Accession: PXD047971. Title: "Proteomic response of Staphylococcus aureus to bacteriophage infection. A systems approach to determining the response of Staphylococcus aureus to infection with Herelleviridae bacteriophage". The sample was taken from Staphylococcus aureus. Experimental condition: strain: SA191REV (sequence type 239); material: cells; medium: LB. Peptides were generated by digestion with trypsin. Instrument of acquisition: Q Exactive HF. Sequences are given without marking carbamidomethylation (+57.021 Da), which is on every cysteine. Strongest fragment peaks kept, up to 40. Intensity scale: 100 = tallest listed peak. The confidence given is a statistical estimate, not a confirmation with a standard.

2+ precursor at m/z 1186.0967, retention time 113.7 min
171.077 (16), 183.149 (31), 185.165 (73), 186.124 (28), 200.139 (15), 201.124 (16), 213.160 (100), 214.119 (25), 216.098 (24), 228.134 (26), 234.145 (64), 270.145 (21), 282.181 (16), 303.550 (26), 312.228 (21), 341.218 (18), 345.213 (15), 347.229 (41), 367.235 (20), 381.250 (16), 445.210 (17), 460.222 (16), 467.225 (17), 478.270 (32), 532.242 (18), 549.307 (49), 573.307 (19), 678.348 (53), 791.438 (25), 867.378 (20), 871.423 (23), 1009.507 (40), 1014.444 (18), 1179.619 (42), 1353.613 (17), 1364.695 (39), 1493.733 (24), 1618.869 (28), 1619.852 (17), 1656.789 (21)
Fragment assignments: y2 +SK (234.15), y3 +I (347.23), y4 +M (478.27), y5 +A (549.31), y6 +E (678.35), y7 +I (791.44), y9 +SM (1009.51), y11 +GL (1179.62), y13 +GQ (1364.70), y14 +E (1493.73), y15 +Y (1656.79), b2 +LV (213.16), b3 +V (312.23), b4-H2O (381.25), a2 (185.17), int LS (201.12), int SQ (216.10), int MIEA (445.21)
Proposed sequence: LVVSTSQYEGQGLSMIEAMISK
Estimated probability: 99%
Mods: none | Chemical formula: C102H171N25O35S2 | Share of listed intensity explained: 61% | Backbone bonds with an ion: 13 of 21 | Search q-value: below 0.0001 | Precursor neutral mass: 2370.179 Da | Order not fixed by the main ion series: L1-V2, S4-Q7, G10-Q11, G12-L13, S14-M15, S21-K22